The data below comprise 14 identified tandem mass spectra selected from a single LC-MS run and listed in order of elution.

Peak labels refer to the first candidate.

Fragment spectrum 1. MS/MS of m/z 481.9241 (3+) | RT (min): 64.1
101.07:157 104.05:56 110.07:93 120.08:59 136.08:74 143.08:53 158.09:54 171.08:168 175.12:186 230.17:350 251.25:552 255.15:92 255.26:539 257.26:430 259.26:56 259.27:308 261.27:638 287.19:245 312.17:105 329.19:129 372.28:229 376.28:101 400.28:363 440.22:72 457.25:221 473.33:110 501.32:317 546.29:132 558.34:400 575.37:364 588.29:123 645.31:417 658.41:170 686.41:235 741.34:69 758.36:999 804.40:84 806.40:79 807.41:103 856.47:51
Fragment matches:
| m/z | ion |
|---|---|
| 101.07 | imm. Q |
| 104.05 | imm. M |
| 143.08 | int P[Oxidation]G-28 |
| 158.09 | y(1)-17 |
| 171.08 | int P[Oxidation]G |
| 175.12 | y(1) |
| 230.17 | cleaved tag |
| 255.15 | y(2)-17 |
| 287.19 | b(1) |
| 312.17 | y(3)-17 |
| 329.19 | y(3) |
| 372.28 | a(2) |
| 400.28 | b(2) |
| 440.22 | y(4)-17 |
| 457.25 | y(4) |
| 473.33 | a(3) |
| 501.32 | b(3) |
| 558.34 | b(4) |
| 588.29 | y(5) |
| 645.31 | y(6) |
| 658.41 | a(5) |
| 686.41 | b(5) |
| 741.34 | y(7)-17 |
| 758.36 | y(7) |
| 856.47 | b(7) |
Leading candidate: [TMT6plex]-GLTGQP[Oxidation]GMQGPR
Estimated confidence: confident, 98%

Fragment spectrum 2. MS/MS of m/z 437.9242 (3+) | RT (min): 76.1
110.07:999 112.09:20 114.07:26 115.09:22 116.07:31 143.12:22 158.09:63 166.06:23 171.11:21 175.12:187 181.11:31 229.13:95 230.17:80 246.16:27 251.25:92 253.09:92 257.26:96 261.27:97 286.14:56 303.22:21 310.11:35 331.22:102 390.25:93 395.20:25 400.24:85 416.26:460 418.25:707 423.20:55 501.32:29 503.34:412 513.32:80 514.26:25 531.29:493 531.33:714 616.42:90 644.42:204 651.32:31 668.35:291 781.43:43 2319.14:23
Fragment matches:
| m/z | ion |
|---|---|
| 110.07 | imm. H |
| 112.09 | imm. R-17 |
| 143.12 | int GL-28 |
| 158.09 | y(1)-17 |
| 171.11 | int GL |
| 175.12 | y(1) |
| 229.13 | y(2)-17 |
| 230.17 | cleaved tag |
| 246.16 | y(2) |
| 253.09 | int HD |
| 286.14 | int DGL |
| 303.22 | a(1) |
| 310.11 | int HDG |
| 331.22 | b(1) |
| 390.25 | a(2) |
| 400.24 | b(2)-18 |
| 416.26 | y(4) |
| 418.25 | b(2) |
| 423.20 | int IHDG |
| 503.34 | a(3) |
| 513.32 | b(3)-18 |
| 514.26 | y(5)-17 |
| 531.29 | y(5) |
| 531.33 | b(3) |
| 616.42 | a(4) |
| 644.42 | b(4) |
| 651.32 | y(6)-17 |
| 668.35 | y(6) |
| 781.43 | y(7) |
Leading candidate: [TMT6plex]-TSLIHDGLAR
Estimated confidence: confident, 99%

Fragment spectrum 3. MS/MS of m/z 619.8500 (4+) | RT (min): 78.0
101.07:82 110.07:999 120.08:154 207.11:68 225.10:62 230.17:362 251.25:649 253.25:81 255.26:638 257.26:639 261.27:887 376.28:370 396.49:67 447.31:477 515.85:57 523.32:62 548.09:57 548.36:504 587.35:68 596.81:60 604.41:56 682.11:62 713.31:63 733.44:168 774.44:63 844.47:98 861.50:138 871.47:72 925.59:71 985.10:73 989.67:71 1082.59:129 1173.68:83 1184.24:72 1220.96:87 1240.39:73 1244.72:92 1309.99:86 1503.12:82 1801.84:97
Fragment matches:
| m/z | ion |
|---|---|
| 101.07 | imm. Q |
| 110.07 | imm. H |
| 120.08 | imm. F |
| 230.17 | cleaved tag |
| 376.28 | y(1) |
| 447.31 | y(2) |
| 523.32 | b(5)(2+) |
| 548.36 | y(3) |
| 587.35 | b(6)(2+) |
| 733.44 | y(5) |
| 844.47 | y(6)-17 |
| 861.50 | y(6) |
| 1173.68 | b(6) |
| 1244.72 | b(7) |
Leading candidate: [TMT6plex]-ELK[TMT6plex]TDQAHSFQNATAK[TMT6plex]
Estimated confidence: confident, 99%

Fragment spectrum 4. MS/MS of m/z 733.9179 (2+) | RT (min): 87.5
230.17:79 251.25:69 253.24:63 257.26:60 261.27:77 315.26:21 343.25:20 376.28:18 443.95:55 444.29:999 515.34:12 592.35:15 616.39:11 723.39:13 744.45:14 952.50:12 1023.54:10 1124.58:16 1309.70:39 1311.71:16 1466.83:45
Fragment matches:
| m/z | ion |
|---|---|
| 230.17 | cleaved tag |
| 315.26 | a(1) |
| 343.25 | b(1) |
| 376.28 | y(1) |
| 515.34 | b(3) |
| 592.35 | y(3) |
| 616.39 | b(4) |
| 723.39 | y(4) |
| 744.45 | b(5) |
| 952.50 | y(6) |
| 1023.54 | y(7) |
| 1124.58 | y(8) |
| 1466.83 | precursor |
Leading candidate: [TMT6plex]-ITATQMSEK[TMT6plex]
Estimated confidence: probable, 90%

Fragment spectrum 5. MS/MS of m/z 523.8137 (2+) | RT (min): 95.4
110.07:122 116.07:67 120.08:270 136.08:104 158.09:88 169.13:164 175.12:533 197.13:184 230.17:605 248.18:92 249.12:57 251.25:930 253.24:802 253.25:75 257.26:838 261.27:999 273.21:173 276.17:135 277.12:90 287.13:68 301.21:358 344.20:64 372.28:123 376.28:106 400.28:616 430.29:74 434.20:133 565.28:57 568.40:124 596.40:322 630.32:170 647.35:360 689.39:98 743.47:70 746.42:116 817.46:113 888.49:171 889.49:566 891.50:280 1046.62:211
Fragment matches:
| m/z | ion |
|---|---|
| 120.08 | imm. F |
| 158.09 | y(1)-17 |
| 175.12 | y(1) |
| 230.17 | cleaved tag |
| 273.21 | a(1) |
| 287.13 | y(2)-17 |
| 301.21 | b(1) |
| 344.20 | int PVF |
| 372.28 | a(2) |
| 400.28 | b(2) |
| 434.20 | y(3)-17 |
| 568.40 | a(4) |
| 596.40 | b(4) |
| 630.32 | y(5)-17 |
| 647.35 | y(5) |
| 743.47 | b(5) |
| 746.42 | y(6) |
| 1046.62 | precursor |
Leading candidate: [TMT6plex]-AVPVFER
Estimated confidence: confident, 99%

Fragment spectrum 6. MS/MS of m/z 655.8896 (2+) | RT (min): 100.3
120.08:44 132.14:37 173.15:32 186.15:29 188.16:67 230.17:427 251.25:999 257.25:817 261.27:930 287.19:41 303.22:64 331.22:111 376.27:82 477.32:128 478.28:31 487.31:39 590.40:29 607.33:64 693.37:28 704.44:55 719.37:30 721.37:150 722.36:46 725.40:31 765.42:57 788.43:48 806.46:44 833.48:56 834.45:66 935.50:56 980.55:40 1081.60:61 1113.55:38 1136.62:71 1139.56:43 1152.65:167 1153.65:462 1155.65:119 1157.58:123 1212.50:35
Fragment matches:
| m/z | ion |
|---|---|
| 120.08 | imm. F |
| 230.17 | cleaved tag |
| 303.22 | a(1) |
| 331.22 | b(1) |
| 376.27 | y(1) |
| 477.32 | y(2) |
| 478.28 | b(2) |
| 590.40 | y(3) |
| 607.33 | b(3) |
| 693.37 | a(4) |
| 704.44 | y(4) |
| 721.37 | b(4) |
| 806.46 | a(5) |
| 833.48 | y(5) |
| 834.45 | b(5) |
| 935.50 | b(6) |
| 980.55 | y(6) |
Leading candidate: [TMT6plex]-TFENITK[TMT6plex]
Estimated confidence: confident, 98%

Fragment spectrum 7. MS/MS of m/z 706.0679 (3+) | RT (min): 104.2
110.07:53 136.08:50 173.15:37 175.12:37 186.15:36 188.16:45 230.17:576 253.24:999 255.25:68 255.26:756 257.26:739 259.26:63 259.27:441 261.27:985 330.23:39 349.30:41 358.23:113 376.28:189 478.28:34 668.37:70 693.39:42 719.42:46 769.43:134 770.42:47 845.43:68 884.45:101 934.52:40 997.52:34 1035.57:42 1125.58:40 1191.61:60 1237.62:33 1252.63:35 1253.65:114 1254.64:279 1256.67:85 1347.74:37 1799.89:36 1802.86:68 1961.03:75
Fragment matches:
| m/z | ion |
|---|---|
| 136.08 | imm. Y |
| 230.17 | cleaved tag |
| 330.23 | a(1) |
| 358.23 | b(1) |
| 376.28 | y(1) |
| 668.37 | y(3) |
| 769.43 | y(4) |
| 884.45 | y(5) |
| 997.52 | y(6) |
| 1237.62 | y(8)-17 |
| 1254.64 | y(8) |
Leading candidate: [TMT6plex]-QFK[TMT6plex]EQIDTYEK[TMT6plex]
Estimated confidence: confident, 99%

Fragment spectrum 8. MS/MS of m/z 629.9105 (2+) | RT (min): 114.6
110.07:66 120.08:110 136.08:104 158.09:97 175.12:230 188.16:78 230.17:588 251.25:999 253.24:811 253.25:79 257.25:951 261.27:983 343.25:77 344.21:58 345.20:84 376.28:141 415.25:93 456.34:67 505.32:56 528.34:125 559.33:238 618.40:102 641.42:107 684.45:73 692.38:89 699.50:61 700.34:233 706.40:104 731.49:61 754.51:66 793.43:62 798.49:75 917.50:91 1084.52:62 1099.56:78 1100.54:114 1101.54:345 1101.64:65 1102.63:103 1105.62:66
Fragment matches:
| m/z | ion |
|---|---|
| 230.17 | cleaved tag |
| 344.21 | b(1) |
| 376.28 | y(1) |
| 415.25 | b(2) |
| 505.32 | y(2) |
| 528.34 | b(3) |
| 618.40 | y(3) |
| 641.42 | b(4) |
| 731.49 | y(4) |
| 754.51 | b(5) |
Leading candidate: [TMT6plex]-NALILEK[TMT6plex]
Estimated confidence: probable, 90%
Likely also present: [TMT6plex]-TIDFSQYR [z=2] - y(1) 175.12, b(3) 559.33, y(5) 700.34, b(4) 706.40, b(5) 793.43

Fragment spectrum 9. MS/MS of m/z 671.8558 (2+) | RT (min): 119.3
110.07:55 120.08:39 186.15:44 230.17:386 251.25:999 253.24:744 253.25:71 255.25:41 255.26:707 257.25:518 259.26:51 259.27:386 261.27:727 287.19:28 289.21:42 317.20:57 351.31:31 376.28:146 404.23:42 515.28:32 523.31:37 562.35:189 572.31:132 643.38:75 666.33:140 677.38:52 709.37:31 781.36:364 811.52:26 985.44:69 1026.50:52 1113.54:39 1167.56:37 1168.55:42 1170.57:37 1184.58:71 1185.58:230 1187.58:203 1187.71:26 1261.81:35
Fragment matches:
| m/z | ion |
|---|---|
| 120.08 | imm. F |
| 230.17 | cleaved tag |
| 289.21 | a(1) |
| 317.20 | b(1) |
| 376.28 | y(1) |
| 404.23 | b(2) |
| 523.31 | a(3) |
| 562.35 | y(2) |
| 666.33 | b(4) |
| 677.38 | y(3) |
| 781.36 | b(5) |
| 1026.50 | y(6) |
Leading candidate: [TMT6plex]-SSFDDWK[TMT6plex]
Estimated confidence: confident, 98%

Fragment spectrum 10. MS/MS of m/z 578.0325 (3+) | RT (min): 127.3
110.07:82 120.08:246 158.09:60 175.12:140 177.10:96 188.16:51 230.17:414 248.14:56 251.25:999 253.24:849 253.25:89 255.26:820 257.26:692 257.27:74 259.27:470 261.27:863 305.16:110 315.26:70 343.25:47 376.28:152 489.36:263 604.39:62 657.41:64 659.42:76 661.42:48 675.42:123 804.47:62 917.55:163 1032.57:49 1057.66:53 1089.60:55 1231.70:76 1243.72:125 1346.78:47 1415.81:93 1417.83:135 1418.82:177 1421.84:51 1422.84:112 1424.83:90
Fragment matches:
| m/z | ion |
|---|---|
| 230.17 | cleaved tag |
| 315.26 | a(1) |
| 343.25 | b(1) |
| 376.28 | y(1) |
| 489.36 | y(2) |
| 604.39 | y(3) |
| 657.41 | y(4)-18 |
| 675.42 | y(4) |
| 804.47 | y(5) |
| 917.55 | y(6) |
| 1032.57 | y(7) |
| 1057.66 | b(5) |
| 1243.72 | b(7) |
Leading candidate: [TMT6plex]-IK[TMT6plex]DLEADLK[TMT6plex]
Estimated confidence: probable, 90%

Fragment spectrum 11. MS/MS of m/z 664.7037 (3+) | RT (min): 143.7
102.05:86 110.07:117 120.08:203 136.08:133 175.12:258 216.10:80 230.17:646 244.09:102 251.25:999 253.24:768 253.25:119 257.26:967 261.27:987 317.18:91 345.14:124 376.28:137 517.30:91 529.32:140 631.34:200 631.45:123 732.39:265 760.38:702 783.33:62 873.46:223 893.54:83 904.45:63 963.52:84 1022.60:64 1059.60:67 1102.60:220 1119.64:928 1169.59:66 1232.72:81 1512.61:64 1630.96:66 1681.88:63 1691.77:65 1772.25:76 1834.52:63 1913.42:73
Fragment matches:
| m/z | ion |
|---|---|
| 102.05 | imm. E |
| 120.08 | imm. F |
| 175.12 | y(1) |
| 230.17 | cleaved tag |
| 345.14 | int TNE |
| 517.30 | b(2) |
| 631.34 | b(3) |
| 631.45 | y(3) |
| 732.39 | a(4) |
| 760.38 | b(4) |
| 873.46 | b(5) |
| 893.54 | y(5) |
| 1102.60 | y(7)-17 |
| 1119.64 | y(7) |
| 1232.72 | y(8) |
Leading candidate: [TMT6plex]-WTNEIPEFDVK[TMT6plex]R
Estimated confidence: confident, 99%

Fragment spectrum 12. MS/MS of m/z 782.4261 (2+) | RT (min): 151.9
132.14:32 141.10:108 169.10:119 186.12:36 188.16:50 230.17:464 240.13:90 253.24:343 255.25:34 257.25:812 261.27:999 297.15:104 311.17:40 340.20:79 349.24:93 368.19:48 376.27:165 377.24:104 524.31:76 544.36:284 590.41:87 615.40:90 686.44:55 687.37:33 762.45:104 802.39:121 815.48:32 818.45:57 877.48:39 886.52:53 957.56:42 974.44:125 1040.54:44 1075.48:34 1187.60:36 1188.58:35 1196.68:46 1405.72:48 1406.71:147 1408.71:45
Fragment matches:
| m/z | ion |
|---|---|
| 230.17 | cleaved tag |
| 349.24 | a(1) |
| 376.27 | y(1) |
| 377.24 | b(1) |
| 524.31 | b(2) |
| 590.41 | y(3) |
| 687.37 | b(3) |
| 762.45 | y(5) |
| 802.39 | b(4) |
| 877.48 | y(6) |
| 974.44 | b(6) |
| 1040.54 | y(7) |
| 1075.48 | b(7) |
| 1187.60 | y(8) |
| 1188.58 | b(8) |
Leading candidate: [TMT6plex]-FFYDGDTLK[TMT6plex]
Estimated confidence: confident, 99%

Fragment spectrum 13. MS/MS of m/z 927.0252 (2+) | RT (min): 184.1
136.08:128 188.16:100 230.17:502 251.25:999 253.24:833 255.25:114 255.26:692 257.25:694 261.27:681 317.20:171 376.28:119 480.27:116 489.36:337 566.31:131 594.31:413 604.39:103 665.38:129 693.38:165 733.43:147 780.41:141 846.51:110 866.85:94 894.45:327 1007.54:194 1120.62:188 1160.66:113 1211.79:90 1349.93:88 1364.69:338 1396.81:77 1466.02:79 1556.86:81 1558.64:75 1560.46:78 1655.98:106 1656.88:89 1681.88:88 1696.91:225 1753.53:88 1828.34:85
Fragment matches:
| m/z | ion |
|---|---|
| 136.08 | imm. Y |
| 230.17 | cleaved tag |
| 317.20 | b(1) |
| 376.28 | y(1) |
| 480.27 | b(2) |
| 489.36 | y(2) |
| 566.31 | a(3) |
| 594.31 | b(3) |
| 604.39 | y(3) |
| 665.38 | a(4) |
| 693.38 | b(4) |
| 733.43 | y(4) |
| 780.41 | b(5) |
| 846.51 | y(5) |
| 894.45 | b(6) |
| 1007.54 | b(7) |
| 1120.62 | b(8) |
| 1364.69 | b(10) |
Leading candidate: [TMT6plex]-SYNVSNLLEDLK[TMT6plex]
Estimated confidence: confident, 99%

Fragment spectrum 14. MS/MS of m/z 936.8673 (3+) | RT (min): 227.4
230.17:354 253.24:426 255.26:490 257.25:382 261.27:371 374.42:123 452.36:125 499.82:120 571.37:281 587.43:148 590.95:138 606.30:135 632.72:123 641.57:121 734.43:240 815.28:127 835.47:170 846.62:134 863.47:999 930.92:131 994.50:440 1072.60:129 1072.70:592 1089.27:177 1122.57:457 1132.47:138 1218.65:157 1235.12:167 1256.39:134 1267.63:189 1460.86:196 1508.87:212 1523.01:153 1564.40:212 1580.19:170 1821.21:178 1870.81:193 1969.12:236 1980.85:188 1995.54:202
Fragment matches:
| m/z | ion |
|---|---|
| 230.17 | cleaved tag |
| 571.37 | b(3) |
| 734.43 | b(4) |
| 846.62 | y(3) |
| 863.47 | b(5) |
| 994.50 | b(6) |
| 1072.70 | y(5) |
| 1122.57 | b(7) |
| 1460.86 | y(9) |
Leading candidate: [TMT6plex]-LIDYEMQLLDAAMPELK[TMT6plex]K[TMT6plex]
Estimated confidence: probable, 90%

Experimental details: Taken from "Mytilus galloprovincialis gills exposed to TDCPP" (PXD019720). The biological material was derived from Mytilus galloprovincialis. Recorded for this sample: run type: fraction series; material: gills; mixed conditions: control, solvent control (acetone) and TDCPP 10 µg/L at 7 and 28 days; extract: high pH reversed-phase peptide fraction; fraction: fraction 5. Enzyme: trypsin. Spectra from LTQ Orbitrap Elite.